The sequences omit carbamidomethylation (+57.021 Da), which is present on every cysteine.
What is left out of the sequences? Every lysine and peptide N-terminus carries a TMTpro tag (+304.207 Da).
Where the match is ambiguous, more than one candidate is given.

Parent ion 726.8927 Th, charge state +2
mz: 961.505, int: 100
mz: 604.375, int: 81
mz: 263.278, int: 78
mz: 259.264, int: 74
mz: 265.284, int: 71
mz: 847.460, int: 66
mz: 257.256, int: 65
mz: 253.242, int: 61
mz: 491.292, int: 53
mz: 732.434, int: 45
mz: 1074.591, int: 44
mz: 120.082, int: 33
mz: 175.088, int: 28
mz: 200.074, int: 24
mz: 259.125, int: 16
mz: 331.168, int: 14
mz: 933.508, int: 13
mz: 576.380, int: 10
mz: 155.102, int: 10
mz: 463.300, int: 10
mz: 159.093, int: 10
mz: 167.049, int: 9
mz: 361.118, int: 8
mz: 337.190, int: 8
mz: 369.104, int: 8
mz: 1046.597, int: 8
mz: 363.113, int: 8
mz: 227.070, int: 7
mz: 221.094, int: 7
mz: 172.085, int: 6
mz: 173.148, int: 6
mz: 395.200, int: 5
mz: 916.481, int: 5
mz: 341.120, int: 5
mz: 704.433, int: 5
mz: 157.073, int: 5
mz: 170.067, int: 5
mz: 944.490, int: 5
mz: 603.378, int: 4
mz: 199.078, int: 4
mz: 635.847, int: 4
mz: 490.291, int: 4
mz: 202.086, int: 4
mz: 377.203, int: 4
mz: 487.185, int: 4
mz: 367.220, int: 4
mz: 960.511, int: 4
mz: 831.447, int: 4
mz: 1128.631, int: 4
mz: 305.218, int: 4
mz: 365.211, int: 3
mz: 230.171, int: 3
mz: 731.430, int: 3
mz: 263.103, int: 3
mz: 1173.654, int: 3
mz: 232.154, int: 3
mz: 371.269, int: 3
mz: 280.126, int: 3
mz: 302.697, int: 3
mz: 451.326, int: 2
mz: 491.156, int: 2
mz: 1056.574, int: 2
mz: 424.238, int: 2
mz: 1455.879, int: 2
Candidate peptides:
* WIQDNIVNF 0.99
Modified residues: only the fixed ones
Precursor mass error: -1.7 ppm
Share of listed intensity explained: 44%
Backbone bonds with an ion: 7 of 8
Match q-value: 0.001
Specificity: one end was not made by the enzyme
Order not fixed by the main ion series: N8-F9
Identified fragments: 280.13 y2, 491.29 b1, 604.38 b2, 732.43 b3, 847.46 b4, 961.51 b5, 1074.59 b6, 1173.65 b7, 263.10 y2-NH3, 1056.57 b6-H2O, 463.30 a1, 576.38 a2, 704.43 a3, 933.51 a5, 1046.60 a6, 120.08 immonium F, 159.09 immonium W

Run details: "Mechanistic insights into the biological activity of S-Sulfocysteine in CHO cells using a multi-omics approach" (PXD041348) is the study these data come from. The material is from Cricetulus griseus. Recorded for this sample: run type: fraction series; strain: CHO-K1 GS; material: cells; extract: tryptic peptides, high pH reversed-phase fraction; fraction: fraction 3. Protein digestion was performed with trypsin. Acquisition instrument: timsTOF Pro.